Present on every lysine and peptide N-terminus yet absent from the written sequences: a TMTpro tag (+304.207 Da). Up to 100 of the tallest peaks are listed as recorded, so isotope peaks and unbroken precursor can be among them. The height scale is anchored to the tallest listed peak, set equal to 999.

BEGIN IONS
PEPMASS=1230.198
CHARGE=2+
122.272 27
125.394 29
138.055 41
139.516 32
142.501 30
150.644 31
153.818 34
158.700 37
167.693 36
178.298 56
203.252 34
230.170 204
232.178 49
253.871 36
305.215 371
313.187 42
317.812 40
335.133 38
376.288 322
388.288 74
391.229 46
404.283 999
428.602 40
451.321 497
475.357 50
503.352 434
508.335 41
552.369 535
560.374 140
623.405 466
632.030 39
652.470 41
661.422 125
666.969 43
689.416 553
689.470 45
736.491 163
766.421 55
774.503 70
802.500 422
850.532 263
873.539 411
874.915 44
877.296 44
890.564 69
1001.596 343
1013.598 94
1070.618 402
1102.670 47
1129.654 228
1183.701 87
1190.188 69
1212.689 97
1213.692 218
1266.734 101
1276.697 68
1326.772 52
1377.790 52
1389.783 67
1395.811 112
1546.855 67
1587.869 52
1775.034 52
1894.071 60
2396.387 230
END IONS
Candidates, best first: {"VVGELAQQM[Oxidation]IGYNLATK": 0.99}
Molecular formula: C97[13C]14H185N23[15N]4O32S
Share of listed intensity explained: 76%
Bonds covered: 16 of 16
From protein: Succinate--CoA ligase [GDP-forming] subunit beta, mitochondrial (Suclg2, Q9Z2I8)
Position in protein: 113-129
Assignments:
intact tag 305.22
LAQ internal 313.19
GYN internal 335.13
a1 376.29
b1 404.28
y1 451.32
a2 475.36
b2 503.35
y2 552.37
b3 560.37
y3 623.41
a4 661.42
b4 689.42
y4 736.49
a5 774.50
b5 802.50
y5 850.53
b6 873.54
b7 1001.60
y6 1013.60
y7 1070.62
b8 1129.65
y8 1183.70
b9-CH4SO 1212.69
y9-CH4SO 1266.73
b9 1276.70
b10 1389.78

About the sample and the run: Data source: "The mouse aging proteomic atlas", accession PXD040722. Organism(s): Mus musculus. Sample conditions: strain: C57BL/6J; genotype: wild type; mixed in run: ages 6, 15, 24 and 30 months. Proteolysis: trypsin. Acquisition instrument: Orbitrap Fusion Lumos.